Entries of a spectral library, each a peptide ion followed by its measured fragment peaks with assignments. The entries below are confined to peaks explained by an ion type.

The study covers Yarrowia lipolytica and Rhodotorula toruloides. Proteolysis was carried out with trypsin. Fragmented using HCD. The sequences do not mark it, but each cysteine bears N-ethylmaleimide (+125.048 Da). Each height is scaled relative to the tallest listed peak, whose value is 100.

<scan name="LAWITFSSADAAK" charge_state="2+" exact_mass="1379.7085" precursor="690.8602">
<mz>120.080 129.101 147.112 157.133 159.091 185.128 215.139 218.150 258.124 272.176 289.187 300.171 371.208 401.218 404.214 456.297 472.257 475.250 484.292 562.283 567.332 585.339 589.795 590.289 598.801 631.305 649.315 681.852 714.395 732.409 796.383 879.419 897.430 992.504 1010.512 1196.591 1267.634</mz>
<intensity>1 1 2 6 49 7 1 2 6 22 4 8 36 3 3 5 3 3 6 7 2 3 4 5 6 1 17 2 1 1 32 3 100 2 40 13 4</intensity>
<assignment>"immonium F" "y1-H2O" "y1" "a2" "immonium W" "b2" "internal-IT" "y2" "internal-AW" "internal-WI-CO" "y3" "internal-WI" "b3" "internal-WIT" "y4" "a4" "internal-AWIT" "y5" "b4" "y6" "b5-H2O" "b5" "y11-H2O(2+)" "y11-NH3(2+)" "y11(2+)" "y7-H2O" "y7" "p-H2O(2+)" "b6-H2O" "b6" "y8" "y9-H2O" "y9" "y10-H2O" "y10" "y11" "y12"</assignment>
</scan>
Probability correct: 99%

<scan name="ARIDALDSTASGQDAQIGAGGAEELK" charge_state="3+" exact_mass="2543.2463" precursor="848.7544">
<mz>388.143 640.376 646.337 703.362 727.840 736.851 755.396 774.400 800.878 831.418 943.492 944.502 1014.517 1055.538 1072.564 1101.549 1143.609 1258.640 1286.625 1401.641 1472.686</mz>
<intensity>10 11 8 22 6 19 16 9 12 100 9 33 27 10 10 19 10 11 9 10 9</intensity>
<assignment>"internal-SGQD" "b6" "y6" "y7" "b15-H2O(2+)" "b15(2+)" "b7" "y8" "b16(2+)" "y9" "b9" "y10" "b10" "y11-NH3" "y11" "b11" "y12" "y13" "b13" "b14" "b15"</assignment>
</scan>
Probability correct: 99%